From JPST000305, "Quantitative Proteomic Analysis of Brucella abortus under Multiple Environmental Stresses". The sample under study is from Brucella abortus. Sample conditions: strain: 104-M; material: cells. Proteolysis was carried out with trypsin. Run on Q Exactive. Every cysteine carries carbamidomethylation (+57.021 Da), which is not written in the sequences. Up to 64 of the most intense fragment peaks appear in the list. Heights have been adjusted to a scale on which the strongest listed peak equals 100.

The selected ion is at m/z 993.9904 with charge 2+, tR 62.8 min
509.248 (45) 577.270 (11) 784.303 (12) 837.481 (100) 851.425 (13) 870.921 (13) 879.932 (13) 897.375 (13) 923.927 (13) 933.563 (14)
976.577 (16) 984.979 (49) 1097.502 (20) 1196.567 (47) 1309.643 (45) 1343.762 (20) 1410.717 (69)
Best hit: DLGPGHTIVTVLCDYGNR
Confidence in the match: 0.99
Modified residues: only the fixed ones; Elemental formula: C85H135N25O28S; Calculated mass: 1985.9629 Da; Error: +1.7 ppm; Intensity explained: 68%; Source protein: Cysteine synthase (BruAb1_1058, Q57D78); Protein positions: 291-308; Organism: Brucella abortus; Neutral mass: 1985.966 Da
Annotated peaks:
y4: 509.248
b6: 577.270
y6: 784.303
y15²⁺: 851.425
y16-H2O²⁺: 870.921
y16²⁺: 879.932
y7: 897.375
p-H2O²⁺: 984.979
y9: 1097.502
y10: 1196.567
y11: 1309.643
y12: 1410.717